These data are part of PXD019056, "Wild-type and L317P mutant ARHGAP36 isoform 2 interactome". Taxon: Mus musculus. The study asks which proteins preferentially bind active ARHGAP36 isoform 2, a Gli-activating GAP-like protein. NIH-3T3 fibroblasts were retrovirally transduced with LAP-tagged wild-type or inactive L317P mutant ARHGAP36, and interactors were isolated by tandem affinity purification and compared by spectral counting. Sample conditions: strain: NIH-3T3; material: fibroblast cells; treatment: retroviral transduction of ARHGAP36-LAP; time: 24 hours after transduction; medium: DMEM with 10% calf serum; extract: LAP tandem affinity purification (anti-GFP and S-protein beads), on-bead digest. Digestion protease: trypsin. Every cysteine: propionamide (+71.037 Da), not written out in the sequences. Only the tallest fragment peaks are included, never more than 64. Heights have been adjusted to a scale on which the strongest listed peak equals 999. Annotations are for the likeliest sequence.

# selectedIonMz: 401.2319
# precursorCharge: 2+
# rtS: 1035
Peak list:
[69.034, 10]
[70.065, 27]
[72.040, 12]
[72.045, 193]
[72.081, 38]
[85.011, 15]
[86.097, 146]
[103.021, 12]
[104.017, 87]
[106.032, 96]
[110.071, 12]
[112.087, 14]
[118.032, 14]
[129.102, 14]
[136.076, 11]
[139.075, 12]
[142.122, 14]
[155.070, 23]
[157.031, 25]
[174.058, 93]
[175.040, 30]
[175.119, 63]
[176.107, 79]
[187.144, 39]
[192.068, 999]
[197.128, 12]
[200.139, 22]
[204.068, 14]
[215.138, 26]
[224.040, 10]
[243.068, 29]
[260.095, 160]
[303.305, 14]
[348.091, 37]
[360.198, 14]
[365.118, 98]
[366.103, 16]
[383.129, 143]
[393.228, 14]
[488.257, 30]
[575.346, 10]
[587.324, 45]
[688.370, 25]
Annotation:
y1 +R: 175.12
y3 +QG: 360.20
y4 +Q: 488.26
y5 +V: 587.32
y6 +T: 688.37
b2 +IT: 215.14
b2-18: 197.13
a2: 187.14
imm V: 72.08
imm L/I: 86.10
imm R-17: 112.09
Sequence: ITVQQGR
Est. probability: 0.98
Formula: C33H60N12O11
Calculated mass: 800.4505 Da
Share of listed intensity explained: 16%
Bonds covered: 5 of 6
Protein: Pre-mRNA 3'-end-processing factor FIP1 (Fip1l1, Q9D824)
Protein positions: 210-216
Stretches of unproven order: Q5-G6